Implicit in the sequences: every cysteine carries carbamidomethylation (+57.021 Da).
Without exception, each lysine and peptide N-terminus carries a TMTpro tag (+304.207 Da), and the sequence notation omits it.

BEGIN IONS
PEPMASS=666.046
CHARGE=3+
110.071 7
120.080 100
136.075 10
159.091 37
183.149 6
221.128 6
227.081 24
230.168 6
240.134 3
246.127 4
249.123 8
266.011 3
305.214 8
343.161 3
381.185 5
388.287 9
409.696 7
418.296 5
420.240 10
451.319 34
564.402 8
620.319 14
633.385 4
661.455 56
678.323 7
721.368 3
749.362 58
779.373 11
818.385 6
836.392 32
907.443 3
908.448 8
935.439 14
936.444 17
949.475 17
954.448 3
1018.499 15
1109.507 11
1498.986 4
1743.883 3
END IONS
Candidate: DEETGLCLLPLK (99%)
Elemental formula: C76[13C]14H152N16[15N]4O27S; Monoisotopic mass: 1995.1208 Da; Matched intensity: 34%; Source protein: Desmoplakin (Dsp, F1LMV6); Neutral mass: 1995.116 Da; Residues the ladder does not order: none
Assignments: 451.319 y1+ | 564.402 y2+ | 661.455 y3+ | 420.240 b1+ | 678.323 b3+ | 779.373 b4+ | 836.392 b5+ | 949.475 b6+ | 1109.507 b7+ | 818.385 b5-H2O+ | 305.214 intact tag

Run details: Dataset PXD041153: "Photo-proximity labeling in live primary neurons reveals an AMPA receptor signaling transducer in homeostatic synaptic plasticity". Sampled organism(s): Rattus norvegicus. Recorded for this sample: material: primary neurons. The sample was digested using trypsin. Analysis was carried out on Orbitrap Exploris 480. The peak lists were processed by MaxQuant, which moves fragments of known charge to their 1+ m/z.